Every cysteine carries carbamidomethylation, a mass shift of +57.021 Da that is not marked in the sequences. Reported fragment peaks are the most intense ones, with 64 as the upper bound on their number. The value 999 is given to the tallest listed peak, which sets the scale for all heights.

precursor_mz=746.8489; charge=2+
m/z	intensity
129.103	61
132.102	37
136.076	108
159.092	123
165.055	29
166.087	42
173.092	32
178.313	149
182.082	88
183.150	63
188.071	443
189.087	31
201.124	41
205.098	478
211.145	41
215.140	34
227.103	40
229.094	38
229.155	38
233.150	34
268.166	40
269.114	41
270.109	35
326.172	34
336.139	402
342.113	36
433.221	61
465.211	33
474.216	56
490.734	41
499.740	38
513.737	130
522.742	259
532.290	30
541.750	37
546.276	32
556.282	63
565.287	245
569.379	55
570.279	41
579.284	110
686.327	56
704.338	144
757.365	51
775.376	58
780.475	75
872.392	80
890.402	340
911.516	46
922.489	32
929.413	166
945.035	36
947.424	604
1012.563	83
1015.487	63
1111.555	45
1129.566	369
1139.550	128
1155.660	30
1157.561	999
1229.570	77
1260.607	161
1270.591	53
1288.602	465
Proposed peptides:
#1 EFRVGDADGPLMW 0.99
PTMs: none
Monoisotopic mass: 1491.6816 Da
Intensity explained: 71%
Bonds covered: 9 of 12
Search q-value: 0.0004
From protein: Cubilin (CUBN, O60494)
Observed mass: 1491.683 Da
Fragment ions:
129.103	61	none
132.102	37	none
136.076	108	none
159.092	123	imm W
165.055	29	none
166.087	42	none
173.092	32	none
178.313	149	none
182.082	88	none
183.150	63	int. PL-CO
188.071	443	none
189.087	31	none
201.124	41	none
205.098	478	y(1)
211.145	41	int. PL
215.140	34	none
227.103	40	none
229.094	38	none
229.155	38	none
233.150	34	none
268.166	40	int. GPL
269.114	41	none
270.109	35	int. DGP
326.172	34	none
336.139	402	y(2)
342.113	36	none
433.221	61	b(3)
465.211	33	b(9)-H2O 2+
474.216	56	b(9) 2+
490.734	41	none
499.740	38	none
513.737	130	b(10)-H2O 2+
522.742	259	b(10) 2+
532.290	30	b(4)
541.750	37	none
546.276	32	y(4)
556.282	63	none
565.287	245	none
569.379	55	none
570.279	41	b(11)-H2O 2+
579.284	110	b(11) 2+
686.327	56	b(6)-H2O
704.338	144	b(6)
757.365	51	b(7)-H2O
775.376	58	b(7)
780.475	75	none
872.392	80	b(8)-H2O
890.402	340	b(8)
911.516	46	none
922.489	32	none
929.413	166	b(9)-H2O
945.035	36	none
947.424	604	b(9)
1012.563	83	none
1015.487	63	none
1111.555	45	none
1129.566	369	a(11)
1139.550	128	b(11)-H2O
1155.660	30	none
1157.561	999	b(11)
1229.570	77	none
1260.607	161	a(12)
1270.591	53	b(12)-H2O
1288.602	465	b(12)

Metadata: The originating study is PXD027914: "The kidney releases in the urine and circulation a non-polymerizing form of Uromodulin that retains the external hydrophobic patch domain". Sample species: Homo sapiens. Sample details: method: Orbitrap Fusion Lumos, chymotrypsin digest, EThcD. Proteins were digested with chymotrypsin. Fragmentation = HCD.